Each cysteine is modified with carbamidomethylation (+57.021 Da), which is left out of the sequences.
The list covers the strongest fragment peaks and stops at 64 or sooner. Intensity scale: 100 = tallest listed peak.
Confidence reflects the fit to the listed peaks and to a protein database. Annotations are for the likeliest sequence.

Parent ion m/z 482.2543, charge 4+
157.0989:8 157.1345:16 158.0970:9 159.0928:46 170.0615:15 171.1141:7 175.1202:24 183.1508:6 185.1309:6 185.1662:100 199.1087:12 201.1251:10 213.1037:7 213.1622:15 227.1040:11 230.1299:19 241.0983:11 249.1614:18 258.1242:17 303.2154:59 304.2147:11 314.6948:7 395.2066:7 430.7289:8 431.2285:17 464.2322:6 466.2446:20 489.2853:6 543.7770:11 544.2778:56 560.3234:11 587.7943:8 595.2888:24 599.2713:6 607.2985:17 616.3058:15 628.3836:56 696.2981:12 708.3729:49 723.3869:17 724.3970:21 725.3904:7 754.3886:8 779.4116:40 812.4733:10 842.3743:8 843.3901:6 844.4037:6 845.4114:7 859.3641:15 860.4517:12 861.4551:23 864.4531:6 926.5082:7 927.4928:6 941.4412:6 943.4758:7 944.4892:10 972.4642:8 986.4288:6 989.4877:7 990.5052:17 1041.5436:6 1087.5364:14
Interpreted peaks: {"y1": 175.1202, "y2": 303.2154, "y5": 628.3836, "y5++": 314.6948, "y7": 812.4733, "y8": 926.5082, "y9": 1041.5436, "y13++": 754.3886}
Top candidate: AALYDLTHDNPSPIDKR
Confidence: 0.90
Alternative assignments: none
Molecular formula: C84H132N24O28; Theoretical neutral mass: 1924.9643 Da; Share of listed intensity explained: 17%; Backbone bonds with an ion: 7 of 16
Looks chimeric with: VIGSPEHYAWGVK [z=3] - b2 213.1622, y4 489.2853, y5 560.3234, y6 723.3869, y7 860.4517, y8 989.4877

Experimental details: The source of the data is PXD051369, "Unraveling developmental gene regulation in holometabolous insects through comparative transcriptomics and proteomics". The sample is from Bombyx mori. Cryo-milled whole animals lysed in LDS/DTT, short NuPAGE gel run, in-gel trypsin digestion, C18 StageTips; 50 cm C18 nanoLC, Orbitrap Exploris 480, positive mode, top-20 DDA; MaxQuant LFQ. Recorded for this sample: material: whole animal; time: egg, freshly laid (white); stage: egg. Digestion of the proteins employed trypsin. Which instrument and fragmentation? Orbitrap Exploris 480 and HCD.